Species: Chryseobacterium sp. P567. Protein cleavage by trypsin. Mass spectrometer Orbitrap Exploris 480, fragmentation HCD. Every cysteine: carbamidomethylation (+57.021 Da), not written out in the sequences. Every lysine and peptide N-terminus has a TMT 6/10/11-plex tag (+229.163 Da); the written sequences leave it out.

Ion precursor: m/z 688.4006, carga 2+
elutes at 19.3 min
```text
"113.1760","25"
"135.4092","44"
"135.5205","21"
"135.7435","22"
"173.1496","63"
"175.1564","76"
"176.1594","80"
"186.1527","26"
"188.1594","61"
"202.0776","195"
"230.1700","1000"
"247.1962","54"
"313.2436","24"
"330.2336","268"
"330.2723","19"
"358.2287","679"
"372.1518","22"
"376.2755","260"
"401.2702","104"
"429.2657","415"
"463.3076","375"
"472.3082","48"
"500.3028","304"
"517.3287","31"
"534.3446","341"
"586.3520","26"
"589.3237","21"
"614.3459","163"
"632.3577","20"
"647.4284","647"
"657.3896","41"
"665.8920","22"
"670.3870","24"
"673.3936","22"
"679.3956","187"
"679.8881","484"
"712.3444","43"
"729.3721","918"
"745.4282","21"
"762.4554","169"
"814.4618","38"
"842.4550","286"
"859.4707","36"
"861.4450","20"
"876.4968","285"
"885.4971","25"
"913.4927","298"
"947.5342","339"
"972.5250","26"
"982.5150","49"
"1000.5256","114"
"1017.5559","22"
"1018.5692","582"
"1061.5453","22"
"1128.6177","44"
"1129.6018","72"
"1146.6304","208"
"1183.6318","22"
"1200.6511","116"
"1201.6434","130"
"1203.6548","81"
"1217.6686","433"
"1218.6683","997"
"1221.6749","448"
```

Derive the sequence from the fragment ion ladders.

Precursor m/z 688.4006 at 2+ works out to 1374.787 Da neutral mass.

Starting from water plus a proton (19.018), the y series reads from the C-terminus:
y1 376.2755: +357.2577 = K(+229.16)
y2 463.3076: +87.0321 = S
y3 534.3446: +71.0370 = A
y4 647.4284: +113.0838 = L/I
y5 762.4554: +115.0270 = D
y6 876.4968: +114.0414 = N
y7 947.5342: +71.0374 = A
y8 1018.5692: +71.0350 = A
Subtracting the last y ion from MH+: 357.22 = Q with the terminal +229.16

The b series goes from the N-terminus, and its starting value is a proton (1.007):
b1 358.2287: +357.2214 = Q with the terminal +229.16
b2 429.2657: +71.0370 = A
b3 500.3028: +71.0371 = A
b4 614.3459: +114.0431 = N
b5 729.3721: +115.0262 = D
b6 842.4550: +113.0829 = L/I
b7 913.4927: +71.0377 = A
b8 1000.5256: +87.0329 = S
From the last b ion up to MH+ less water: 357.26 = K(+229.16)

The matched peptide is QAANDLASK, calculated mass 1374.787 Da. Note that the steps do not separate L from I.

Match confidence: 0.99
Interpreted peaks:
whole tag 230.17
a1 330.23
b1 358.23
internal AAND 372.15
y1 376.28
a2 401.27
b2 429.27
y2 463.31
a3 472.31
b3 500.30
y3 534.34
a4 586.35
b4 614.35
y4 647.43
parent-H2O++ 679.40
parent-NH3++ 679.89
b5-NH3 712.34
b5 729.37
y5-NH3 745.43
y5 762.46
a6 814.46
b6 842.46
y6-NH3 859.47
y6 876.50
a7 885.50
b7 913.49
y7 947.53
a8 972.53
b8-H2O 982.52
b8 1000.53
y8 1018.57